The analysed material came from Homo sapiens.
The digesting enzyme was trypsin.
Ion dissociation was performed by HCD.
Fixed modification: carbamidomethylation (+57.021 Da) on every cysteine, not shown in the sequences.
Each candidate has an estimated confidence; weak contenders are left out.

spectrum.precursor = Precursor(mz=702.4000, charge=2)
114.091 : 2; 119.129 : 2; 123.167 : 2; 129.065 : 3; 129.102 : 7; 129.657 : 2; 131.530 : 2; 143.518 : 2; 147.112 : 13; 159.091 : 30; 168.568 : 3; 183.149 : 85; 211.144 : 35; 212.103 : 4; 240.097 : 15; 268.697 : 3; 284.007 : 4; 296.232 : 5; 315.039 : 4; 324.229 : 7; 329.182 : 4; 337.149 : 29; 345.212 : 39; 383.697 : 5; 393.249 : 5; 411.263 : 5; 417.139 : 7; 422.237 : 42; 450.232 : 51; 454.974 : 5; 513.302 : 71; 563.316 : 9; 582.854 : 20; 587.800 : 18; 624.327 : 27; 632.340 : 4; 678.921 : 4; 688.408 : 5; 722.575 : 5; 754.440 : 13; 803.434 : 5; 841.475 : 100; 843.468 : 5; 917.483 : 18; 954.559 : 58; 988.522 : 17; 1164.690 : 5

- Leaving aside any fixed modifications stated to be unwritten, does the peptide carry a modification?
  Yes. Modification(s): cyclisation to pyroglutamate on the N-terminus.

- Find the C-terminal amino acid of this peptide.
  Lysine, written K.

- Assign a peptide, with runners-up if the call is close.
  [Gln->pyro-Glu]-QQPIISLQPAPTK
Confidence: 0.99

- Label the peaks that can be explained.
  * 147.11 = y1
* 345.21 = y3
* 513.30 = y5
* 754.44 = y7
* 841.48 = y8
* 954.56 = y9
* 1164.69 = y11
* 582.85 = y11(2+)
* 240.10 = b2
* 337.15 = b3
* 450.23 = b4
* 563.32 = b5
* 129.10 = y1-H2O
* 624.33 = y6-NH3
* 632.34 = b6-H2O
* 212.10 = a2
* 422.24 = a4
* 183.15 = internal PI-CO
* 211.14 = internal PI
* 324.23 = internal PII
* 329.18 = internal SLQ

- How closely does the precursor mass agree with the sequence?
  With a calculated m/z of 702.3983, the error comes to +2.4 ppm.